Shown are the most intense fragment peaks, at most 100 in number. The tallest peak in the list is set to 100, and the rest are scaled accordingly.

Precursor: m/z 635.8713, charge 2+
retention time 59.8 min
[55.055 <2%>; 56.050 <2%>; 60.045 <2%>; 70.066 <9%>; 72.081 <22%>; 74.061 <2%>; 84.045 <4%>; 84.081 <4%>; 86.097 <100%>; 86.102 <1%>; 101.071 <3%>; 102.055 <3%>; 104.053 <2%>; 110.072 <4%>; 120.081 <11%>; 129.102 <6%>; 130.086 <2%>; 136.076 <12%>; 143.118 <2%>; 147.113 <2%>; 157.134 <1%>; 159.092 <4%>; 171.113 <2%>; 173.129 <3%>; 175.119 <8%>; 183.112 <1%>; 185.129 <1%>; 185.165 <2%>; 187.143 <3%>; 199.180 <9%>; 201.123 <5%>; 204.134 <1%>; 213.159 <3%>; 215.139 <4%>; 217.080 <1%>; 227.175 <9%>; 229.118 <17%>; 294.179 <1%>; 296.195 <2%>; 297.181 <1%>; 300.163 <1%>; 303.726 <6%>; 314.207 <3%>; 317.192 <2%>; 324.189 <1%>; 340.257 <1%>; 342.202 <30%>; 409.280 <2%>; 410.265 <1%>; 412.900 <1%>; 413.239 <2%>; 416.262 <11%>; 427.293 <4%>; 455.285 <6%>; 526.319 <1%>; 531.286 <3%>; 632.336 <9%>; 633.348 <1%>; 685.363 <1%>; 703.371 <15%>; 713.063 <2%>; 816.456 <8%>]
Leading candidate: LDLLLATDVAAR
Chance of being right: 99%
Modified residues: none | Calculated monoisotopic mass: 1269.7293 Da | Precursor error: -0.9 ppm | Intensity explained: 71% | Precursor neutral mass: 1269.728 Da | Order not fixed by the main ion series: L1-D2
Identified fragments: imm(L/I) (86.097) | b3 (342.202) | imm(V) (72.081) | b2 (229.118) | y7 (703.371) | y4 (416.262) | internal LL (227.175) | y6 (632.336) | internal LL-CO (199.180) | y1 (175.119) | y8 (816.456) | b4 (455.285) | a2 (201.123) | a4 (427.293) | y5 (531.286) | a3 (314.207) | y3 (317.192) | internal VA (171.113) | internal VA-CO (143.118) | imm(T) (74.061) | internal LLL (340.257) | internal LA-CO (157.134) | internal LA (185.129) | internal TD (217.080) | y7-H2O (685.363) | y3-NH3 (300.163) | b3-H2O (324.189)

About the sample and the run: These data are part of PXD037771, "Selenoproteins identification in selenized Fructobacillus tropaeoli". organism=Fructobacillus tropaeoli. The sample: strain: CRL 2034; material: cell-free extract; medium: MRSf; time: 24 h growth; extract: size-exclusion chromatography selenium peak fraction, trypsin digest. Protease: trypsin. Instrument and fragmentation method: Q Exactive HF, HCD.